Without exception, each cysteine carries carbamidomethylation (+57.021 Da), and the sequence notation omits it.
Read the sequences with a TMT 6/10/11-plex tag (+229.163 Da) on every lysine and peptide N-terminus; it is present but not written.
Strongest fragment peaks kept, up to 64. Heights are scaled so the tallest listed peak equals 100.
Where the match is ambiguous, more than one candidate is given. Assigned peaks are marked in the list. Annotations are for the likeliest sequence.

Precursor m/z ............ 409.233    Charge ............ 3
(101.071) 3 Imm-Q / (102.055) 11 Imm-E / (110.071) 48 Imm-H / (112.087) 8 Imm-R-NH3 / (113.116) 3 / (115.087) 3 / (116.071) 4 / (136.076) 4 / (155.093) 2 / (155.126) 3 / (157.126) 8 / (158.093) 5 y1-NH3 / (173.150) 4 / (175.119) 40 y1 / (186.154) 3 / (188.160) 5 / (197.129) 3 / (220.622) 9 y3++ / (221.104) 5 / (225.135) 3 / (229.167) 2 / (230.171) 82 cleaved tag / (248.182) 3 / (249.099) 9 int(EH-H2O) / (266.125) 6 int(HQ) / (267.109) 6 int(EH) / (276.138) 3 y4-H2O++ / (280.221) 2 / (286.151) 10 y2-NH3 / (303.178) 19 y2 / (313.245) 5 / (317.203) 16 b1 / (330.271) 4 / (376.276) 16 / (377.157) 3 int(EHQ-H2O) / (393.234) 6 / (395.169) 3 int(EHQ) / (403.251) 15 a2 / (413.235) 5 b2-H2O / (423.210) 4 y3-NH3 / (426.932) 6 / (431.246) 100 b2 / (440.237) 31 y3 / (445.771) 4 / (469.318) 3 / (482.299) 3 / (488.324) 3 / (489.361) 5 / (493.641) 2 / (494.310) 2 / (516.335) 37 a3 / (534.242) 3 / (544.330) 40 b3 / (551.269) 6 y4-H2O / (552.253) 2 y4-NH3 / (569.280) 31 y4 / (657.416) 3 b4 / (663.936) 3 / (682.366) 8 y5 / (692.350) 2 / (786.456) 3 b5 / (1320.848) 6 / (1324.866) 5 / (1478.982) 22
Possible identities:
1. SNLIEHQR | 0.80
2. SNLLEHQR | 0.20

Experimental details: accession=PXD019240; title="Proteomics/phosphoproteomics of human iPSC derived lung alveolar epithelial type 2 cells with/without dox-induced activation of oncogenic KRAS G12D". The material is from Homo sapiens. Recorded for this sample: strain: iPSC line with NKX2-1 GFP and SFTPC tdTomato reporters; material: iPSC-derived alveolar epithelial type 2 cells; genotype: doxycycline-inducible KRAS G12D in AAVS1; extract: whole proteome; tmt mix: doxycycline vs vehicle. Peptides were generated by digestion with trypsin. Tandem mass spectra were obtained on Q Exactive HF-X. Charge deconvolution was applied to those fragments whose charge was readable.